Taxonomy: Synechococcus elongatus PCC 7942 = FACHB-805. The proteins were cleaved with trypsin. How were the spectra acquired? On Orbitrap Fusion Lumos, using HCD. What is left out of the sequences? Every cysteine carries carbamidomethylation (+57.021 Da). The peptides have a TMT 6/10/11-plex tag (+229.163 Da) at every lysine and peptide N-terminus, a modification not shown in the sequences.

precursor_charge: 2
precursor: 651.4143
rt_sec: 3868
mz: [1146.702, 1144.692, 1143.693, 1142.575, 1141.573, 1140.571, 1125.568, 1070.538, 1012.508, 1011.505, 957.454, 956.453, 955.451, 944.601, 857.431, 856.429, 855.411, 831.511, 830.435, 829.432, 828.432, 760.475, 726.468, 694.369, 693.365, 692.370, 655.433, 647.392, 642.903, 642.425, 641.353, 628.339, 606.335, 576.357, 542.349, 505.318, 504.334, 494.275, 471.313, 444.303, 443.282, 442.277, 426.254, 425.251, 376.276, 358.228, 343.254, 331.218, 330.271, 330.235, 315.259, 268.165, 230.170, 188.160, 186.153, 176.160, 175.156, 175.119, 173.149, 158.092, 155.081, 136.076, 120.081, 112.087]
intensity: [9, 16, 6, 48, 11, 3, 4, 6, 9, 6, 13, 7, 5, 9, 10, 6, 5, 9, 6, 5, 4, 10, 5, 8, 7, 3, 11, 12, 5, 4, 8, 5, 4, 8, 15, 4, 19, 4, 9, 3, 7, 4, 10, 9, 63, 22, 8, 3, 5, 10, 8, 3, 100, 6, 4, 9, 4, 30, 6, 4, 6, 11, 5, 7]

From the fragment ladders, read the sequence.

Converting the precursor at m/z 651.4143 (2+) to neutral mass gives 1300.814 Da.

The y series goes from the C-terminus, and its starting value is water plus a proton (19.018):
y1 376.276: +357.258 = K(+229.16)
y2 505.318: +129.042 = E
y3 576.357: +71.039 = A
y4 647.392: +71.035 = A
y5 760.475: +113.083 = L/I
y6 831.511: +71.036 = A
y7 944.601: +113.090 = L/I
Remainder from the last y ion to MH+: 357.22 = Q with the terminal +229.16

b series, read from the N-terminus, beginning at a proton (1.007):
b1 358.228: +357.221 = Q with the terminal +229.16
b2 471.313: +113.085 = L/I
b3 542.349: +71.036 = A
b4 655.433: +113.084 = L/I
b5 726.468: +71.035 = A
From the last b ion up to MH+ less water: 557.34 = a gap of unknown composition

Sequence matched: QLAIAAEK (theoretical mass 1300.812 Da). The steps do not tell L from I, so the letters chosen there are not shown by the ladders.

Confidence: confident, 99%
Ion assignments: tag ion 230.170; y1 376.276; b1 358.228; b3 542.349; y4 647.392; b4 655.433; a1 330.235; y5 760.475; y6 831.511; y7 944.601; b2 471.313; y3 576.357; precursor-NH3^2 642.903; b5 726.468; y2 505.318